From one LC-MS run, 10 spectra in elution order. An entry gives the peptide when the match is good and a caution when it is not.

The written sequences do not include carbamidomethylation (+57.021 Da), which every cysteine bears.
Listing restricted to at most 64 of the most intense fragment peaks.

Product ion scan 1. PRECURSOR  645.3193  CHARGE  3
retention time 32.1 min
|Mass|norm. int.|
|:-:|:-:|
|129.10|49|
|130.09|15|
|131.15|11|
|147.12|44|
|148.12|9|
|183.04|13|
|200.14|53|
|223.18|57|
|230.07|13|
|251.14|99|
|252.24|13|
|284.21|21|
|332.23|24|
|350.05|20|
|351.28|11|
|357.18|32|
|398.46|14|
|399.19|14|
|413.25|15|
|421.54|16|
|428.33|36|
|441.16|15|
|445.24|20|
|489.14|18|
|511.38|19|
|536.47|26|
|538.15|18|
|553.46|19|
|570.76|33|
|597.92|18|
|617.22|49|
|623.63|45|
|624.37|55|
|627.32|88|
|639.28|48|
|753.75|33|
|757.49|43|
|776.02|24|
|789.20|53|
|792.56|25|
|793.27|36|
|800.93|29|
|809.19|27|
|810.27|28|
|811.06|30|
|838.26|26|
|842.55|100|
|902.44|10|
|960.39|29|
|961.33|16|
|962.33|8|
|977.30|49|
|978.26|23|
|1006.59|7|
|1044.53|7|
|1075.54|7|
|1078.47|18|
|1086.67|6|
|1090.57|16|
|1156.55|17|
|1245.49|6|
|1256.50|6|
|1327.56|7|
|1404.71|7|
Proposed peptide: HLVAN[Deamidated]NKDM[Oxidation]VHDDAPLK (moderate, 75%); else HLVANN[Deamidated]KDM[Oxidation]VHDDAPLK (very weak, 10%); else HLVAN[Deamidated]NKDMVH[Oxidation]DDAPLK (very weak, 10%)
The peaks do not settle the modification site.
Assignments, assuming the first:
y(1)-H2O: 129.10
y(1): 147.12
a(2): 223.18
b(2): 251.14
b(3)-H2O: 332.23
b(3): 350.05
y(3): 357.18
y(7)^2: 398.46
y(4): 428.33
b(5): 536.47
b(10)^2: 570.76
b(13)^2: 753.75
y(13)^2: 757.49
b(14)^2: 789.20
y(14)^2: 793.27
b(15)^2: 838.26
y(15)^2: 842.55
y(10): 1156.55

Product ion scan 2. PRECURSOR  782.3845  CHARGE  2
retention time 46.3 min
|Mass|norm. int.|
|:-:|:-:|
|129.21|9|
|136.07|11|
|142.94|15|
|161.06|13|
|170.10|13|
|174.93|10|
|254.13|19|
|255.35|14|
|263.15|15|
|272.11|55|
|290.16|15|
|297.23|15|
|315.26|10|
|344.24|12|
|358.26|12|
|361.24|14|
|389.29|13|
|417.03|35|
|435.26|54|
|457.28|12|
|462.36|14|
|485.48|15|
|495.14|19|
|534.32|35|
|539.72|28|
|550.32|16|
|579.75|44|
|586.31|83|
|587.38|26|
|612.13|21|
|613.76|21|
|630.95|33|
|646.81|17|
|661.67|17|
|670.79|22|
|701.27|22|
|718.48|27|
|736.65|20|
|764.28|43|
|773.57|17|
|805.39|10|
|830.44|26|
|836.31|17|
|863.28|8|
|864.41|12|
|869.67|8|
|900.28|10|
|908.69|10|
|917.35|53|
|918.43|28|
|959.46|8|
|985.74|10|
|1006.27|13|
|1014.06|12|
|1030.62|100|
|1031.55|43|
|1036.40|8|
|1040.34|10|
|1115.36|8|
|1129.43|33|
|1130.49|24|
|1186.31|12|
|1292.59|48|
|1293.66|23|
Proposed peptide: [Acetyl]-TQYVISEDPKADR (strong, 85%); else other (very weak, 15%)
Assignments:
Imm-Y: 136.07
y(1): 174.93
b(2)-H2O: 254.13
b(2): 272.11
y(2): 290.16
y(3)-NH3: 344.24
y(3): 361.24
b(3)-H2O: 417.03
b(3): 435.26
b(4): 534.32
y(5): 586.31
y(5) iso1: 587.38
y(11)^2: 646.81
y(6): 701.27
parent-H2O^2: 773.57
y(7): 830.44
b(7): 863.28
y(8): 917.35
y(8) iso1: 918.43
y(9): 1030.62
y(9) iso1: 1031.55
y(10): 1129.43
y(10) iso1: 1130.49
y(11): 1292.59
y(11) iso1: 1293.66

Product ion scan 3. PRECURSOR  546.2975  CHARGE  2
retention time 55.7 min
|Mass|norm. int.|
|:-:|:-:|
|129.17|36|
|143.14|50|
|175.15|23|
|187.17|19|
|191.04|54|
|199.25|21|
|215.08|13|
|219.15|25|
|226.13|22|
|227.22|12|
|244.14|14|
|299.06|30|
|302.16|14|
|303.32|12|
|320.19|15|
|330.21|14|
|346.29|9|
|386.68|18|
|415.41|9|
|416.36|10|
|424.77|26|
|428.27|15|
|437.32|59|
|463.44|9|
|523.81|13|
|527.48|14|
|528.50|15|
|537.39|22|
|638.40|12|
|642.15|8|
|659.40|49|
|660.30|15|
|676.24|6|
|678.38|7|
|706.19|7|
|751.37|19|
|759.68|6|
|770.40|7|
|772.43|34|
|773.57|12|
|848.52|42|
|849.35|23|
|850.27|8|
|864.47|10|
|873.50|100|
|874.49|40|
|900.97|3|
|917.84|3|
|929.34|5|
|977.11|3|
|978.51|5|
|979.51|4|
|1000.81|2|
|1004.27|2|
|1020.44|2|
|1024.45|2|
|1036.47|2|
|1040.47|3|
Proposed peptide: SMTLDQLKR (very strong, 99%)
Assignments:
y(1): 175.15
a(2): 191.04
b(2): 219.15
b(3)-H2O: 302.16
b(3): 320.19
y(5)^2: 330.21
y(6)^2: 386.68
y(3): 416.36
y(7)-H2O^2: 428.27
y(7)^2: 437.32
parent-H2O^2: 537.39
y(5): 659.40
y(5) iso1: 660.30
b(6): 676.24
y(6): 772.43
y(6) iso1: 773.57
y(7): 873.50
y(7) iso1: 874.49

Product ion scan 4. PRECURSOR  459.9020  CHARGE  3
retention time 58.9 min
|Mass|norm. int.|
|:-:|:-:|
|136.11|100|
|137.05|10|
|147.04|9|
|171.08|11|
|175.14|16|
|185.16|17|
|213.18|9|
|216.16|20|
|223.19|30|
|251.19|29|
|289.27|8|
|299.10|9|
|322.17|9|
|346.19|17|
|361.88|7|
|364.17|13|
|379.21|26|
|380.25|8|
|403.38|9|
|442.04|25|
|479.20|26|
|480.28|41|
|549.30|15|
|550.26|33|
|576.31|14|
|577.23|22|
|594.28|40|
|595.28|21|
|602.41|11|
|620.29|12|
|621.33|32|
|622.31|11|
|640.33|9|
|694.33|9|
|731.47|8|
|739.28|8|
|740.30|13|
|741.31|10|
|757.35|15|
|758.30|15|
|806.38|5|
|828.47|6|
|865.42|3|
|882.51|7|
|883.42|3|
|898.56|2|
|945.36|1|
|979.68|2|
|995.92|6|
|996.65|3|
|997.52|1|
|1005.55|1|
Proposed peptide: HILN[Deamidated]AAYNTGFR (very strong, 98%)
Assignments:
Imm-Y: 136.11
y(1): 175.14
a(2): 223.19
b(2): 251.19
y(2): 322.17
b(3)-H2O: 346.19
b(3): 364.17
y(3): 379.21
y(3) iso1: 380.25
b(4): 479.20
y(4): 480.28
b(5): 550.26
y(5)-H2O: 576.31
y(5)-NH3: 577.23
y(5): 594.28
y(5) iso1: 595.28
b(11)^2: 602.41
b(6): 621.33
b(6) iso1: 622.31
y(6)-H2O: 739.28
y(6)-NH3: 740.30
y(6): 757.35
y(7): 828.47
b(8): 898.56

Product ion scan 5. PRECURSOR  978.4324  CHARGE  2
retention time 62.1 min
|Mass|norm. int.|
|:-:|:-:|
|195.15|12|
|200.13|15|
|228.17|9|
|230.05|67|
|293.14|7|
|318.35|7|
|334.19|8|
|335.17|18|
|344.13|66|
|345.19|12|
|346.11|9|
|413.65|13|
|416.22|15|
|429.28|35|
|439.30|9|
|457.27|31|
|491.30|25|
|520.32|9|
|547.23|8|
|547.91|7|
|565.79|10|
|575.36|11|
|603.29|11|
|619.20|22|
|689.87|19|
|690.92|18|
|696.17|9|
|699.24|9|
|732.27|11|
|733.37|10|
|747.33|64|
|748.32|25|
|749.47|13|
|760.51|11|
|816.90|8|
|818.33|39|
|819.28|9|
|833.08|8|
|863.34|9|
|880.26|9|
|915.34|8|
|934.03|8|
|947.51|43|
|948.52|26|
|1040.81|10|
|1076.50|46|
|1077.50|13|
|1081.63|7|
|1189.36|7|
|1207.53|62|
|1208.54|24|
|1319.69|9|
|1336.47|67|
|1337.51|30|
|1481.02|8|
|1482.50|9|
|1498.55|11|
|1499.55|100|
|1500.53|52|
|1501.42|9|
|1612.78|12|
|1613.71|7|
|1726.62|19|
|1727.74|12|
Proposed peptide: TQNIYEMQ[Deamidated]EAGAQGVCR (very strong, 98%)
Assignments:
b(2): 230.05
y(2): 335.17
b(3): 344.13
y(3)-H2O: 416.22
a(4): 429.28
b(4)-H2O: 439.30
b(4): 457.27
y(4): 491.30
b(5)-NH3: 603.29
y(5): 619.20
b(6)-NH3: 732.27
y(7): 747.33
y(7) iso1: 748.32
y(8): 818.33
y(8) iso1: 819.28
b(7)-NH3: 863.34
b(7): 880.26
y(9): 947.51
y(9) iso1: 948.52
y(10): 1076.50
y(10) iso1: 1077.50
y(11)-H2O: 1189.36
y(11): 1207.53
y(11) iso1: 1208.54
y(12): 1336.47
y(13)-NH3: 1482.50
y(13): 1499.55
y(13) iso1: 1500.53
y(14): 1612.78
y(14) iso1: 1613.71
y(15): 1726.62
y(15) iso1: 1727.74

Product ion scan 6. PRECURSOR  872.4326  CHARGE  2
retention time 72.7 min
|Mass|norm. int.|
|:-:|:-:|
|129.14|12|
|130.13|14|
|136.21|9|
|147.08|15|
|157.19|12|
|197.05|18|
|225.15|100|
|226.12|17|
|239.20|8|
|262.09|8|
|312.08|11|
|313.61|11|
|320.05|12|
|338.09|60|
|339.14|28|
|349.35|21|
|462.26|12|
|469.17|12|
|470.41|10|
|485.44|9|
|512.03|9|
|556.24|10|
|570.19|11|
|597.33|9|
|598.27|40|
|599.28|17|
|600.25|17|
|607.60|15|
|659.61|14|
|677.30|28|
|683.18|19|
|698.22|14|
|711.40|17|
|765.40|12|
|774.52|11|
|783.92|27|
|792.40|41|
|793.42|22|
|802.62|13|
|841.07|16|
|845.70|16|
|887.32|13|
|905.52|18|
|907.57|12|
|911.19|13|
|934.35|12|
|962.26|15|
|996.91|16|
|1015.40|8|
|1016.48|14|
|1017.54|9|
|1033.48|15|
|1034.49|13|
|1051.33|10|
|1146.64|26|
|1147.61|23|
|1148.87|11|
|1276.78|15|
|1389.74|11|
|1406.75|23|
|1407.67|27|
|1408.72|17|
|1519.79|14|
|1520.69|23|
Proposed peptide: SHLMEIQLN[Deamidated]GGTISDK (very strong, 99%)
Assignments:
y(1)-H2O: 129.14
y(1)-NH3: 130.13
y(1): 147.08
a(2): 197.05
b(2): 225.15
y(2): 262.09
b(3): 338.09
y(3): 349.35
y(4): 462.26
b(4): 469.17
b(5): 598.27
b(5) iso1: 599.28
y(7): 677.30
b(6): 711.40
y(8): 792.40
y(8) iso1: 793.42
y(9): 905.52
y(10)-NH3: 1016.48
y(10)-NH3 iso1: 1017.54
y(10): 1033.48
y(11): 1146.64
y(11) iso1: 1147.61
y(13)-NH3: 1389.74
y(13): 1406.75
y(14): 1519.79

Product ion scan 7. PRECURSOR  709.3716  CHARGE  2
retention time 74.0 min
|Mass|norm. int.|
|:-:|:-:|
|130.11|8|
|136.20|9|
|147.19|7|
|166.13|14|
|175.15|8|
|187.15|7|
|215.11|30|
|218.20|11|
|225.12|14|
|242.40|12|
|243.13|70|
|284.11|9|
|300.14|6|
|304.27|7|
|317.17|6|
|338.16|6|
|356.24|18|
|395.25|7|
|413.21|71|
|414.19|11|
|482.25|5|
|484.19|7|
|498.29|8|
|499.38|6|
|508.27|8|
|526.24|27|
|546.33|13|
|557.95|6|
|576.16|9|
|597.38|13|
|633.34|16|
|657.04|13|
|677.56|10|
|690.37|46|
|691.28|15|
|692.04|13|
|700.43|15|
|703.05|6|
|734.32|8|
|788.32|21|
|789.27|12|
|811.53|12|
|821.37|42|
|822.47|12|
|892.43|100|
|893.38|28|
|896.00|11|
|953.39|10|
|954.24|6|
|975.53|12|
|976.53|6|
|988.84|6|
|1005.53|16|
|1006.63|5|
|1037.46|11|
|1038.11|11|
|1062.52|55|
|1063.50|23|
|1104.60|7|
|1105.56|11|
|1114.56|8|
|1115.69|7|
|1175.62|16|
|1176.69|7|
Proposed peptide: [Acetyl]-AEIGIAMGSGTAVAK (moderate, 70%); else other (very weak, 30%)
Assignments:
y(1)-NH3: 130.11
y(1): 147.19
a(2): 215.11
y(2): 218.20
b(2)-H2O: 225.12
b(2): 243.13
y(3)-NH3: 300.14
y(3): 317.17
b(3)-H2O: 338.16
b(3): 356.24
b(4)-H2O: 395.25
b(4): 413.21
b(4) iso1: 414.19
a(5): 498.29
b(5)-H2O: 508.27
b(5): 526.24
y(6): 546.33
b(6): 597.38
y(7): 633.34
y(8): 690.37
y(8) iso1: 691.28
parent-H2O^2: 700.43
y(9): 821.37
y(9) iso1: 822.47
y(10): 892.43
y(10) iso1: 893.38
y(11): 1005.53
y(11) iso1: 1006.63
y(12): 1062.52
y(12) iso1: 1063.50
y(13): 1175.62
y(13) iso1: 1176.69

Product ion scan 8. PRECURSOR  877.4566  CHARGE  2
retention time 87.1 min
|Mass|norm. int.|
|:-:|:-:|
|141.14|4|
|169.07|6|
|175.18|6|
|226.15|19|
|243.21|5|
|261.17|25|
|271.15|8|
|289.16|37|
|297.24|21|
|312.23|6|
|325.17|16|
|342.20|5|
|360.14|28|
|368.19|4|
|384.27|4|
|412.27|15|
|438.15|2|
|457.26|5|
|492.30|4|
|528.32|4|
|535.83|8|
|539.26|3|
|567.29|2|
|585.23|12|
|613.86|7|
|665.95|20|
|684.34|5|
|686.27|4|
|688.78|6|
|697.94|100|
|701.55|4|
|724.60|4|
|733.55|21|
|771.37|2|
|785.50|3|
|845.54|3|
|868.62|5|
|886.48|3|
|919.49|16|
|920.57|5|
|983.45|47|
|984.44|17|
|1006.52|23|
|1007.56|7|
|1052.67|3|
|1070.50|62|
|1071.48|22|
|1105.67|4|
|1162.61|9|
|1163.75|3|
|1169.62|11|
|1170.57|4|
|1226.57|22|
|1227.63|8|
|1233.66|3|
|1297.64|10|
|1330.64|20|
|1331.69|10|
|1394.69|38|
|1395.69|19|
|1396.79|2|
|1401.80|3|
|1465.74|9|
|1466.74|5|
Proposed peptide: [Acetyl]-VFAPAGVSPTVM[Oxidation]NLHR (moderate, 75%); else other (very weak, 25%)
Assignments:
y(1): 175.18
a(2): 261.17
b(2)-H2O: 271.15
b(2): 289.16
y(2): 312.23
b(3)-H2O: 342.20
b(3): 360.14
b(4): 457.26
y(8)^2: 492.30
b(5): 528.32
y(9)^2: 535.83
y(4): 539.26
b(6)-H2O: 567.29
b(6): 585.23
y(11)^2: 613.86
b(7): 684.34
y(5): 686.27
y(13)-H2O^2: 688.78
y(13)^2: 697.94
y(14)^2: 733.55
b(8): 771.37
y(6): 785.50
y(7): 886.48
y(8): 983.45
y(8) iso1: 984.44
y(9): 1070.50
y(9) iso1: 1071.48
y(10): 1169.62
y(10) iso1: 1170.57
y(11): 1226.57
y(11) iso1: 1227.63
y(12): 1297.64
y(13): 1394.69
y(13) iso1: 1395.69
y(14): 1465.74
y(14) iso1: 1466.74

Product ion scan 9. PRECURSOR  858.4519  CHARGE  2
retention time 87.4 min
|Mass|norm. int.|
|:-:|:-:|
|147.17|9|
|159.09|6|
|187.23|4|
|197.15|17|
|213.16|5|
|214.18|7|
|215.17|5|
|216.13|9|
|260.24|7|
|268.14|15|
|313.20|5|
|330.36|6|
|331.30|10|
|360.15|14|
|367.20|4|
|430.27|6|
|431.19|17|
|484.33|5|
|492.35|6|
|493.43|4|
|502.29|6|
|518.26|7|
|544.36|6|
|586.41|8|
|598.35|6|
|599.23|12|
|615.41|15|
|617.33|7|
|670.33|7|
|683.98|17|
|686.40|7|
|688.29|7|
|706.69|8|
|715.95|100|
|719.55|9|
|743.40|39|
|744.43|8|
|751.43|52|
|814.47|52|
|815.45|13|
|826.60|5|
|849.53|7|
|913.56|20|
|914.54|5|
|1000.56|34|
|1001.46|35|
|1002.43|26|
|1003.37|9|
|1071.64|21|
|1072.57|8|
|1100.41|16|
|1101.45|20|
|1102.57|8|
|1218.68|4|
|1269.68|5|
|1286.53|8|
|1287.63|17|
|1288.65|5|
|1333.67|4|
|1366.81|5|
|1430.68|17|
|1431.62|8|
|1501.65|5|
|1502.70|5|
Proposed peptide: no confident match

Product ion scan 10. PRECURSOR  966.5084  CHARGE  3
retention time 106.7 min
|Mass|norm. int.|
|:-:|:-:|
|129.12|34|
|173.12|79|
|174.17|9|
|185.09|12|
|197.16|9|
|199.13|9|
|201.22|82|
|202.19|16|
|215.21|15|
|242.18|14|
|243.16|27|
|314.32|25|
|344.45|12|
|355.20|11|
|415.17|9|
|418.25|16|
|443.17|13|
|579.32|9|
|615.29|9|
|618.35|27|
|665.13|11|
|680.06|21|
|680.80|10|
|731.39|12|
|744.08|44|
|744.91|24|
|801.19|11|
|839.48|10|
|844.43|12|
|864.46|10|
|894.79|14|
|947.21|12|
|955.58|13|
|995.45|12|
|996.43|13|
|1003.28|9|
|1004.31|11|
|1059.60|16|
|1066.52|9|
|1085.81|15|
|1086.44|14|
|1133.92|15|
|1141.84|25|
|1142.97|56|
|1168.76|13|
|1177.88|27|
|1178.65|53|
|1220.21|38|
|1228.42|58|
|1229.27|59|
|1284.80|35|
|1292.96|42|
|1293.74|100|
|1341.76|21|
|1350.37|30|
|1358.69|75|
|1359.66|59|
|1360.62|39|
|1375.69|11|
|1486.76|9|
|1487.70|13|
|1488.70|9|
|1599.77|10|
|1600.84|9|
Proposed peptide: no peptide assigned

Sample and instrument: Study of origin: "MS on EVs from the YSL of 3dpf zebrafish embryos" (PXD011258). The sample analysed here came from Danio rerio. Conditions of this sample: material: extracellular vesicles. The digestion used trypsin. The peptide ions were fragmented by HCD; the mass spectrometer was LTQ Orbitrap. Fragment m/z values are accurate only to about 0.5.